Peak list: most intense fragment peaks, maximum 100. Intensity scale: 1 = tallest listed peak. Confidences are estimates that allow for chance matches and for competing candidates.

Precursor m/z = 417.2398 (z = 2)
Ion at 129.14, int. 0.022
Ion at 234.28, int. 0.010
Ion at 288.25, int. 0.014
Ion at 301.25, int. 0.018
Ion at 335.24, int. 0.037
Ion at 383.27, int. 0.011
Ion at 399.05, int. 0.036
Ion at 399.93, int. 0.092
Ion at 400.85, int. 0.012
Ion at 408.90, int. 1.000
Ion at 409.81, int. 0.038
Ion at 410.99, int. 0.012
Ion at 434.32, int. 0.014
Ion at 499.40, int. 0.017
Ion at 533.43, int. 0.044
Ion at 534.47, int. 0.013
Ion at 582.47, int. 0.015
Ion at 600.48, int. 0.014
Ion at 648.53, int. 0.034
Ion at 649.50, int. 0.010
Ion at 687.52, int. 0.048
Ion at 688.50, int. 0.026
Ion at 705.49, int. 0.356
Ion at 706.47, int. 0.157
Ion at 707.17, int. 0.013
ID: KGDVVTSK
How sure: 99%
Other candidates: -
PTMs: none
Monoisotopic mass: 832.4654 Da
Explained intensity: 35%
Precursor neutral mass: 832.465 Da
Order taken from the database: S7-K8
Matched peaks:
129.14 → y1-H2O
234.28 → y2
335.24 → y3
499.40 → b5
533.43 → y5
534.47 → y5 M+1
582.47 → b6-H2O
600.48 → b6
648.53 → y6
649.50 → y6 M+1
705.49 → y7
706.47 → y7 M+1

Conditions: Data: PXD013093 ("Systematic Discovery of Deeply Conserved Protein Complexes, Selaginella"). The sample was obtained from Selaginella moellendorffii. Recorded for this sample: run type: fraction series; material: green tissue; extract: native protein extract, size exclusion chromatography; fraction: SEC fraction 26. Protein cleavage by trypsin. The instrument used was Orbitrap Fusion Lumos. Fragment masses are of low resolution, good to about 0.5 m/z.